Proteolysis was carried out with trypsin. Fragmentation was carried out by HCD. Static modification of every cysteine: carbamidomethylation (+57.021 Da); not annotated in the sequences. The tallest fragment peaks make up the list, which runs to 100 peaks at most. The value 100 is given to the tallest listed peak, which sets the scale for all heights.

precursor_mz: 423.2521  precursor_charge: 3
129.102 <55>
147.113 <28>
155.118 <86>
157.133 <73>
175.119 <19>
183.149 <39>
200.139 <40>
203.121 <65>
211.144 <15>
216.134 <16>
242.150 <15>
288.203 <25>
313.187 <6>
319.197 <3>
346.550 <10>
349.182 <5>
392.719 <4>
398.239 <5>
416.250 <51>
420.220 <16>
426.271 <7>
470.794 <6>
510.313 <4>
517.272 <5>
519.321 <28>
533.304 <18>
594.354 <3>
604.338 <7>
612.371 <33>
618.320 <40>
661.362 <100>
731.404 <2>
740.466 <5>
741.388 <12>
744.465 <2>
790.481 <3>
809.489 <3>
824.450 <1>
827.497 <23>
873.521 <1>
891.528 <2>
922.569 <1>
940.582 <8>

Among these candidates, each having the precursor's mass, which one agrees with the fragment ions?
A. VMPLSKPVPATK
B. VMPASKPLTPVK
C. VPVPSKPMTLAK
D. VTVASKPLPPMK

VMPLSKPVPATK (A). The number of matched b and y ions is 9 for A, 4 for B, 1 for C and 1 for D.

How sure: high
Fragment annotation: 129.10 = y1-H2O, 147.11 = y1, 203.12 = a2, 313.19 = int. SKP, 319.20 = y3, 346.55 = y10 3+, 398.24 = y4-H2O, 416.25 = y4, 426.27 = int. PLSK, 470.79 = y9 2+, 510.31 = y10-H2O 2+, 519.32 = y10 2+, 594.35 = y6-H2O, 612.37 = y6, 740.47 = y7, 809.49 = y8-H2O, 827.50 = y8, 922.57 = y9-H2O, 940.58 = y9